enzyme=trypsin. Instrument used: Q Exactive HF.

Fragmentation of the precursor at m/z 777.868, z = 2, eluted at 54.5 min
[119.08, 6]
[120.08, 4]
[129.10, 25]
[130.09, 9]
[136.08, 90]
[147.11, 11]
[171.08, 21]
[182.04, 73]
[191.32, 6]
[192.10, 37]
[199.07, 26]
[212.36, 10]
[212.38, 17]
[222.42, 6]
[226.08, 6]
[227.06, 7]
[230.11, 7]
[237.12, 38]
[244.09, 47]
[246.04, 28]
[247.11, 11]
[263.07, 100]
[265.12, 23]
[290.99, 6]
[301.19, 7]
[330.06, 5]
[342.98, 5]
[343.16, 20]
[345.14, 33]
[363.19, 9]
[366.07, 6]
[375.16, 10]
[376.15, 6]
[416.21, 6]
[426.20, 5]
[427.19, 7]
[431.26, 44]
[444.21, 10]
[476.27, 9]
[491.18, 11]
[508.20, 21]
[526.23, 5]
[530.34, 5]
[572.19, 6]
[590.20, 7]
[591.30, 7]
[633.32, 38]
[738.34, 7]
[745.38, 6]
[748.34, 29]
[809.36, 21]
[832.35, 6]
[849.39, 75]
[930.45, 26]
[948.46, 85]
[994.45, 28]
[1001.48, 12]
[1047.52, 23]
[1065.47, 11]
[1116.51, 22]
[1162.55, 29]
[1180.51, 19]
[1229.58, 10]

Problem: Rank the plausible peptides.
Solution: {"YTQDVVTDSDGNLK": "99%"}

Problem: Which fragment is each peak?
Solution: 147.11 y_1; 431.26 y_4; 633.32 y_6; 748.34 y_7; 849.39 y_8; 948.46 y_9; 1047.52 y_10; 1162.55 y_11; 265.12 b_2; 508.20 b_4; 129.10 y_1-H2O; 130.09 y_1-NH3; 930.45 y_9-H2O; 247.11 b_2-H2O; 375.16 b_3-H2O; 376.15 b_3-NH3; 491.18 b_4-NH3; 237.12 a_2; 230.11 TQ internal; 244.09 QD internal; 343.16 QDV internal; 345.14 TQD internal; 444.21 TQDV internal; 136.08 immonium Y